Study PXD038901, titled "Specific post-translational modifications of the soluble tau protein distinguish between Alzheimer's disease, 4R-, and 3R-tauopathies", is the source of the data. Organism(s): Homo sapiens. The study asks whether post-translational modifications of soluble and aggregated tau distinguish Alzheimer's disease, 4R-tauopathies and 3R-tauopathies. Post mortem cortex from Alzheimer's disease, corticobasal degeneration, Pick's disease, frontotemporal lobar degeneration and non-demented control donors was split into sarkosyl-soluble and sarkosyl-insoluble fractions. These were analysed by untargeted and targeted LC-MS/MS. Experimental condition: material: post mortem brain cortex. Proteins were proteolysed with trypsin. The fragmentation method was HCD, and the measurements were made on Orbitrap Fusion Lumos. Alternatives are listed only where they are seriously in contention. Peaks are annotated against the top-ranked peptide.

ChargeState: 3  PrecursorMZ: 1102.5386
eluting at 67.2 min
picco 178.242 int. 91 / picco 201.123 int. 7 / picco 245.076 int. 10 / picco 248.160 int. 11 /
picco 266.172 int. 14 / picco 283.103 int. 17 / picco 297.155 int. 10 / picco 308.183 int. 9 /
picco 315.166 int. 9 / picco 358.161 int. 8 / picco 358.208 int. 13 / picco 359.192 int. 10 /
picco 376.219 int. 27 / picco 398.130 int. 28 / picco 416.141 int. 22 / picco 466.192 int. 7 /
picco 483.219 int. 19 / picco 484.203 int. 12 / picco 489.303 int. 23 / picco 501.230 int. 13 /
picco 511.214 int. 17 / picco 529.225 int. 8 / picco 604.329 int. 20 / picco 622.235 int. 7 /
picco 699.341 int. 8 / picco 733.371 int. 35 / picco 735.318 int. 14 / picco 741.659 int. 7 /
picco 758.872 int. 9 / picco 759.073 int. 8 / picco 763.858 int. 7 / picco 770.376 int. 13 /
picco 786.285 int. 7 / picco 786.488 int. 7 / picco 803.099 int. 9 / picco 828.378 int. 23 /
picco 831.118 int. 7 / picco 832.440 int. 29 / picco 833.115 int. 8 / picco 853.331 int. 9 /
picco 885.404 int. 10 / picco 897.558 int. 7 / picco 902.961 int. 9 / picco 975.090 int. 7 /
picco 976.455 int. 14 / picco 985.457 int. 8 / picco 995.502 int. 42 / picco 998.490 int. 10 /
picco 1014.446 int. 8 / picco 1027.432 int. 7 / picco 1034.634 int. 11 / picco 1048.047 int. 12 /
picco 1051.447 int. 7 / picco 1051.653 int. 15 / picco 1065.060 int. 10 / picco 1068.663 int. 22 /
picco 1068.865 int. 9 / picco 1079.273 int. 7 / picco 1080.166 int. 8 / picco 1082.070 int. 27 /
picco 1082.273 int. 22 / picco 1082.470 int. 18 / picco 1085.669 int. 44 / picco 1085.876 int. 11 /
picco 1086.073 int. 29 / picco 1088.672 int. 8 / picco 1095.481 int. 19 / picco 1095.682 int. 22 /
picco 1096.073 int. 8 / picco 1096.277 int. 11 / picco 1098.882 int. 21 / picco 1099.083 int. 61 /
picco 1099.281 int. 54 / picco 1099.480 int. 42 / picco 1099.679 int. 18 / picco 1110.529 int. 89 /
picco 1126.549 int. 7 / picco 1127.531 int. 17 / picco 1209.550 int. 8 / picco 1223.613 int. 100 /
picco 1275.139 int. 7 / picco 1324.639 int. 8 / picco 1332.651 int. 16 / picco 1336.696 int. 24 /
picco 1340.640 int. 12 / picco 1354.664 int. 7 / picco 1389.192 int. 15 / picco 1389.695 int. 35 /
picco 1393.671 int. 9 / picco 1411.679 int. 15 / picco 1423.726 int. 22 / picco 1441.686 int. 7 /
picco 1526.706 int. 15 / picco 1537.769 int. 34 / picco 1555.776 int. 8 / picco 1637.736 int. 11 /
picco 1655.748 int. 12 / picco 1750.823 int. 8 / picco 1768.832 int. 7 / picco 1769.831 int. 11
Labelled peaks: {"248.160": "y2", "376.219": "y3", "489.303": "y4", "604.329": "y5", "733.371": "y6", "832.440": "y7", "995.502": "y8", "1110.529": "y9", "1223.613": "y10", "1336.696": "y11", "1423.726": "y12", "1537.769": "y13", "1275.139": "y22++", "1332.651": "y23++", "1389.192": "y24++", "416.141": "b4", "529.225": "b5", "1340.640": "b12", "1411.679": "b13", "1526.706": "b14", "763.858": "b14++", "1655.748": "b15", "828.378": "b15++", "1768.832": "b16", "985.457": "b18++", "358.208": "y3-H2O", "359.192": "y3-NH3", "283.103": "b3-H2O", "398.130": "b4-H2O", "511.214": "b5-H2O", "1209.550": "b11-H2O", "1393.671": "b13-H2O", "1637.736": "b15-H2O", "1750.823": "b16-H2O", "976.455": "b18-H2O++", "501.230": "a5", "201.123": "internal SI", "245.076": "internal DE", "297.155": "internal INS-H2O", "315.166": "internal INS", "358.161": "internal LDE", "1389.695": "y24++ isotope", "1769.831": "b16 isotope"}
Putative peptide: EGNDILDEANRLADEINSIIDYVEDIQTK, confident, 99%
Error: -0.2 ppm
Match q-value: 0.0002
Protein match: Laminin subunit alpha-2 (LAMA2, P24043)
Protein's organism: Homo sapiens
Precursor neutral mass: 3304.594 Da
Order taken from the database: E1-D4, E8-L12, T28-K29